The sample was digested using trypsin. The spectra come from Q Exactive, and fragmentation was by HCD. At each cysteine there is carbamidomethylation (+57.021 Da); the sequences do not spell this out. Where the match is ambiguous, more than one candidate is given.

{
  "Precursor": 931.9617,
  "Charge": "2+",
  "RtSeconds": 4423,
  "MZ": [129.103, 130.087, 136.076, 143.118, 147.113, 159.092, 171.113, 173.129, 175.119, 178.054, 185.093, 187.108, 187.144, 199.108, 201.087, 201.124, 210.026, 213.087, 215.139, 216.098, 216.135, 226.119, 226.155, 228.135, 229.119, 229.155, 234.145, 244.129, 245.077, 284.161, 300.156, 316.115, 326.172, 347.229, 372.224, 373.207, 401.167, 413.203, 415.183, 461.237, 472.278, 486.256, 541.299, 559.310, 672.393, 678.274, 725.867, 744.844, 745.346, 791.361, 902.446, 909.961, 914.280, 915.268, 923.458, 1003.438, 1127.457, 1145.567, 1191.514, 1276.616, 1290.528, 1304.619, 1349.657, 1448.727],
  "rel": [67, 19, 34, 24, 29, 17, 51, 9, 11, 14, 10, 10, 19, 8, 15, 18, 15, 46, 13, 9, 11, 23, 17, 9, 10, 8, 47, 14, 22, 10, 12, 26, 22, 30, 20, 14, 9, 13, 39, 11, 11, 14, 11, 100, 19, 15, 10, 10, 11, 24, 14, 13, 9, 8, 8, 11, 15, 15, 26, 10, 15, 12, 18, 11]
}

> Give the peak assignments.
147.113 -> y1 +K; 234.145 -> y2 +S; 347.229 -> y3 +L; 559.310 -> y5 +PD; 672.393 -> y6 +I; 902.446 -> y8 +N(deam)D; 1145.567 -> y10 +DK; 1349.657 -> y12 +GF; 1448.727 -> y13 +V; 171.113 -> b2 +VA; 300.156 -> b3 +E; 415.183 -> b4 +D; 1191.514 -> b11; 129.103 -> y1-18; 130.087 -> y1-17; 216.135 -> y2-18; 541.299 -> y5-18; 143.118 -> a2; 173.129 -> internal LS-28; 185.093 -> internal PD-28; 201.087 -> internal AE; 201.124 -> internal LS; 213.087 -> internal PD; 229.119 -> internal DI; 244.129 -> internal DK; 245.077 -> internal ED; 316.115 -> internal AED; 326.172 -> internal DIP; 401.167 -> internal EDVG; 413.203 -> internal PDLS

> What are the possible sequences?
VAEDVGFDKN(deam)DIPDLSK (prob. 95%)

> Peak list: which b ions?
b2, b3, b4 and b11.

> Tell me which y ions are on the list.
y1, y2, y3, y5, y6, y8, y10, y12 and y13.

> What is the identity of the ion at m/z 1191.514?
Assignment for m/z 1191.514: b11, i.e. the first 11 residues (VAEDVGFDKND), charge 1+.

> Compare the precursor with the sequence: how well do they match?
m/z (calc) = 931.9545; error = +7.7 ppm.